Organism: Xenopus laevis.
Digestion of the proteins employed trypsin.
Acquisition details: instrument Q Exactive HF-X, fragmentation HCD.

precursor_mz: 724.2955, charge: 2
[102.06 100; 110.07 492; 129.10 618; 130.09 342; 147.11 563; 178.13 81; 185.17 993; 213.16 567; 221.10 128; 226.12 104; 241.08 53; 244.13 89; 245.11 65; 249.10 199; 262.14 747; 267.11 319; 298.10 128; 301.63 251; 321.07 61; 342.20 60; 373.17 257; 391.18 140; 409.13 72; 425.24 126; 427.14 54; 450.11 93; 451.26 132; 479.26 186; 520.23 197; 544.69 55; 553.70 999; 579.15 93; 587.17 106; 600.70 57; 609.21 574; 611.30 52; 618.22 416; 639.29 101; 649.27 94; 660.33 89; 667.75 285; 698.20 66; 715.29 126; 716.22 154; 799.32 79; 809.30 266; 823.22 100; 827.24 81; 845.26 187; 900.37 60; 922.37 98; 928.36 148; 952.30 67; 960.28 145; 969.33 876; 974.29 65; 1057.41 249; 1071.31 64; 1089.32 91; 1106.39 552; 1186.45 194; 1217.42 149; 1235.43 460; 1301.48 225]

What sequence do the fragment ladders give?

Charge 2+ and m/z 724.2955 put the neutral mass of the precursor at 1446.576 Da.

Starting from water plus a proton (19.018), the y series reads from the C-terminus:
y1 147.11: +128.09 = K
y2 262.14: +115.03 = D
y3 391.18: +129.04 = E
y4 520.23: +129.05 = E
y5 649.27: +129.04 = E
y6 809.30: +160.03 = C(+57.02)
y7 969.33: +160.03 = C(+57.02)
y8 1106.39: +137.06 = H
y9 1235.43: +129.04 = E
Whole peptide (MH+) minus the last y ion: 212.15 = a gap (could be L/I + V, in either order)

b ions in order from the N-terminus, measured from a proton (1.007):
b2 213.16: +212.15 = a gap (could be L/I + V, in either order)
b3 342.20: +129.04 = E
b4 479.26: +137.06 = H
b5 639.29: +160.03 = C(+57.02)
b6 799.32: +160.03 = C(+57.02)
b7 928.36: +129.04 = E
b8 1057.41: +129.05 = E
b9 1186.45: +129.04 = E
b10 1301.48: +115.03 = D
How far from the last b ion to MH+ minus water? 128.09 = K

That gives <212.15>EHC[Carbamidomethyl]C[Carbamidomethyl]EEEDK; these steps do not settle the rest.

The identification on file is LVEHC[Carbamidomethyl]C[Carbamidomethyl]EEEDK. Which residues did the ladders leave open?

212.15 Da is LV, whose residues add up to 212.152.
The whole peptide comes to 1446.576 Da, against 1446.576 measured.

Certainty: 99%
Peak annotations: {"553.70": "y(8)^2", "185.17": "a(2)", "969.33": "y(7)", "262.14": "y(2)", "129.10": "y(1)-H2O", "609.21": "y(9)-H2O^2", "213.16": "b(2)", "147.11": "y(1)", "1106.39": "y(8)", "110.07": "immonium H", "1235.43": "y(9)", "618.22": "y(9)^2", "130.09": "y(1)-NH3", "267.11": "EH internal", "667.75": "y(10)^2", "809.30": "y(6)", "373.17": "y(3)-H2O", "1057.41": "b(8)", "1301.48": "b(10)", "249.10": "EH-H2O internal", "520.23": "y(4)", "1186.45": "b(9)", "479.26": "b(4)", "1217.42": "y(9)-H2O", "928.36": "b(7)", "391.18": "y(3)", "451.26": "a(4)", "298.10": "HC[Carbamidomethyl] internal", "715.29": "precursor-H2O^2", "587.17": "EHC[Carbamidomethyl]C[Carbamidomethyl] internal", "639.29": "b(5)", "102.06": "immonium E", "649.27": "y(5)", "450.11": "C[Carbamidomethyl]C[Carbamidomethyl]E internal", "579.15": "C[Carbamidomethyl]C[Carbamidomethyl]EE internal", "244.13": "y(2)-H2O", "799.32": "b(6)", "409.13": "EHC[Carbamidomethyl]-H2O internal", "952.30": "y(7)-NH3", "245.11": "y(2)-NH3", "321.07": "C[Carbamidomethyl]C[Carbamidomethyl] internal", "900.37": "a(7)", "342.20": "b(3)", "544.69": "y(8)-H2O^2", "427.14": "EHC[Carbamidomethyl] internal", "611.30": "a(5)"}